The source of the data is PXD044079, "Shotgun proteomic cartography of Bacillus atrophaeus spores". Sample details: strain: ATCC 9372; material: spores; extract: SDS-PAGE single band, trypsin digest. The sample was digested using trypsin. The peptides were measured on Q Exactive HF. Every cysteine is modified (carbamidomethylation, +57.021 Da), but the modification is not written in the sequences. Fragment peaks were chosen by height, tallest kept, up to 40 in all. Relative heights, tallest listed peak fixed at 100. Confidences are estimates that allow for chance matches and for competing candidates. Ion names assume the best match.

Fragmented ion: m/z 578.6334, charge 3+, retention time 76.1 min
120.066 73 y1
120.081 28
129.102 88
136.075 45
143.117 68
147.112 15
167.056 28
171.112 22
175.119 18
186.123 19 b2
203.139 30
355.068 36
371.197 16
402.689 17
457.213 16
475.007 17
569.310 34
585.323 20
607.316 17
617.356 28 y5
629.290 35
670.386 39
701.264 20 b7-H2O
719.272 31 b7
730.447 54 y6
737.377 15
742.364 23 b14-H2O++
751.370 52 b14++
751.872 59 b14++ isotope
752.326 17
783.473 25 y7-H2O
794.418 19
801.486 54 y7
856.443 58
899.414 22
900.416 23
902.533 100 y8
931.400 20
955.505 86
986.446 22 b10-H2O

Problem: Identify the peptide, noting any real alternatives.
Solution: GKCNGDSITALRVEIT
Conf.: 99%

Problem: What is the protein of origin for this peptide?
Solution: YcgI (BATR1942_20200, A0ABM5M489), residues 183 to 198.